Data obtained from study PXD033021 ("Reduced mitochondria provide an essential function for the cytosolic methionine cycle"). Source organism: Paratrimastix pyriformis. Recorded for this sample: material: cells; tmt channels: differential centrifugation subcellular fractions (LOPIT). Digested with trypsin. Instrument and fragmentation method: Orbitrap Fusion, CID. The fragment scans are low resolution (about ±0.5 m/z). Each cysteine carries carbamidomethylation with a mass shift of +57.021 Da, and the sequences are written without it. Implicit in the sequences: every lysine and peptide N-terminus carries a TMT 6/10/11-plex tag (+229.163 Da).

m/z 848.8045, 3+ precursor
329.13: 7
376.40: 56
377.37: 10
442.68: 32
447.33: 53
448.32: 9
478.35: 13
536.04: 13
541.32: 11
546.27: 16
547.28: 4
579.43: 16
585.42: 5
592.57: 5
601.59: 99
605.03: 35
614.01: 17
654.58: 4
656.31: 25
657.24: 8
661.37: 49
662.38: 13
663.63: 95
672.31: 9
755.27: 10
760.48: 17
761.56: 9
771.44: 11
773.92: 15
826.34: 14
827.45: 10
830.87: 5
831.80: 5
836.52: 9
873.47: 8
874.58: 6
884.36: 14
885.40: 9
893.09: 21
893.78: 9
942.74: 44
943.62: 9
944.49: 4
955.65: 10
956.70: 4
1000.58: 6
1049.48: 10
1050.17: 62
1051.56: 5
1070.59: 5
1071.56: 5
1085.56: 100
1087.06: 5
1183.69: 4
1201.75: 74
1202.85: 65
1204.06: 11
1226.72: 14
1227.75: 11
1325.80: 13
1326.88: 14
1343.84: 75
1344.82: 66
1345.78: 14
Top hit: LLEEGLADSSVPCALVDVAK 99%
Modifications: only the fixed ones
Calculated mass: 2543.3922 Da
Precursor mass error: -0.2 ppm
Matched intensity: 76%
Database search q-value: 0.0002
Protein: SET domain-containing protein (PAPYR_6478, A0ABQ8UF85)
Measured neutral mass: 2543.392 Da
Order not fixed by the main ion series: L1-E3, E4-G5, S10-V11, P12-A14
Ion assignments:
- y1, 376.40
- y1 13C, 377.37
- y2, 447.33
- y2 13C, 448.32
- b7²⁺, 478.35
- b8²⁺, 536.04
- y3, 546.27
- y3 13C, 547.28
- b9²⁺, 579.43
- b3, 585.42
- y9²⁺, 601.59
- b10-H2O²⁺, 614.01
- y4, 661.37
- y4 13C, 662.38
- b11-H2O²⁺, 663.63
- b11²⁺, 672.31
- y5, 760.48
- y5 13C, 761.56
- b5, 771.44
- y14²⁺, 830.87
- b14²⁺, 836.52
- y6, 873.47
- b6 or b15-H2O²⁺, 884.36
- b15²⁺, 893.09
- b16²⁺, 942.74
- b7, 955.65
- b7 13C, 956.70
- b18²⁺, 1049.48
- b8, 1070.59
- b19²⁺, 1085.56
- y9-H2O, 1183.69
- y9, 1201.75
- y9 13C, 1202.85
- b10-H2O, 1226.72
- b10-H2O 13C, 1227.75
- b11-H2O, 1325.80
- b11, 1343.84
- b11 13C, 1344.82